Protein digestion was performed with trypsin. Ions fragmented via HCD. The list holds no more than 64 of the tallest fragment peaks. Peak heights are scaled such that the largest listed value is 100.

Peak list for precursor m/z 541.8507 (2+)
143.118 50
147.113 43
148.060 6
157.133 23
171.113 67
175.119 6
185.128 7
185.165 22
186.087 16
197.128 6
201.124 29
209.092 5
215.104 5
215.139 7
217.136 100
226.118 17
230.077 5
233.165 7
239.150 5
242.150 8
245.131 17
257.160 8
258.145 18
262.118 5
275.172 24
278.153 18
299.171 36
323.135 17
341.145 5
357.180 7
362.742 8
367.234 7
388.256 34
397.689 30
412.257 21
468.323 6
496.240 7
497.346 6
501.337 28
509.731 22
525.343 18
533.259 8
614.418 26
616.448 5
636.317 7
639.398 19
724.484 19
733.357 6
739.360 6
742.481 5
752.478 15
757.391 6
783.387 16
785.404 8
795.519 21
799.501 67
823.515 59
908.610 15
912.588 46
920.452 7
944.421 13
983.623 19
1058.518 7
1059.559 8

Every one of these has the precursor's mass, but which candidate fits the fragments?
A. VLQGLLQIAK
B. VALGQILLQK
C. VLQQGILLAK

Selected: B, VALGQILLQK.

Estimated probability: 99%
Peak annotations:
- 143.118: a2
- 147.113: y1
- 171.113: b2
- 242.150: ALG internal
- 257.160: y2-H2O
- 258.145: y2-NH3
- 275.172: y2
- 299.171: LGQ internal
- 388.256: y3
- 412.257: LGQI internal
- 501.337: y4
- 614.418: y5
- 742.481: y6
- 799.501: y7
- 912.588: y8
- 983.623: y9